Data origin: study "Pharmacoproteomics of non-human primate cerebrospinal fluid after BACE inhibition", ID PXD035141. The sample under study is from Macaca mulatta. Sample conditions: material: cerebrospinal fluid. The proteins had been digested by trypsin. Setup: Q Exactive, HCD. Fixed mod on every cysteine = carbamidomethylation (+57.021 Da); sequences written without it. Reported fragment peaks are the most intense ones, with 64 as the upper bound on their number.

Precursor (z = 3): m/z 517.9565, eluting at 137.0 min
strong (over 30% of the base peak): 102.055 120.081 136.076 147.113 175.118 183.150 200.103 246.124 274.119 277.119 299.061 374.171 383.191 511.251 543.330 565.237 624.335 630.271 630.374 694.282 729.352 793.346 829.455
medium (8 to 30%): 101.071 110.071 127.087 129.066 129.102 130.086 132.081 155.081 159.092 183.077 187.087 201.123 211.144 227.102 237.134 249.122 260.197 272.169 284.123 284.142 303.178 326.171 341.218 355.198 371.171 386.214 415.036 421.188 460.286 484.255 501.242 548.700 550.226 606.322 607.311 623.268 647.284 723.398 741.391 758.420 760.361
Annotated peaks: y1 (147.113); y2 (260.197); y4 (543.330); y4^2 (272.169); y6 (758.420); y7 (829.455); b2 (155.081); b3 (284.123); b4 (383.191); b5 (511.251); b6 (624.335); b7 (723.398); y1-18 (129.102); y1-17 (130.086); y6-17 (741.391); b6-18 (606.322); b6-17 (607.311); a2 (127.087); a4 (355.198); internal PEV (326.171); internal VQL (341.218); internal SPW (371.171); internal SPWL (484.255); imm. Q (101.071); imm. E (102.055); imm. W (159.092)
Shortlist:
- GPEVQLVAQSPWLK (0.99)
PTMs: none
Chemical formula: C72H114N18O20
Theoretical neutral mass: 1550.8457 Da
Bonds covered: 10 of 13
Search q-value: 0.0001
Another precursor seems to contribute: SWFEPLVEDM(ox)QR (3+), giving y1 (175.118); b2 (274.119); y2 (303.178); b3 (421.188); b4 (550.226); y4 (565.237); b5 (647.284); y5 (694.282); b6 (760.361); y6 (793.346)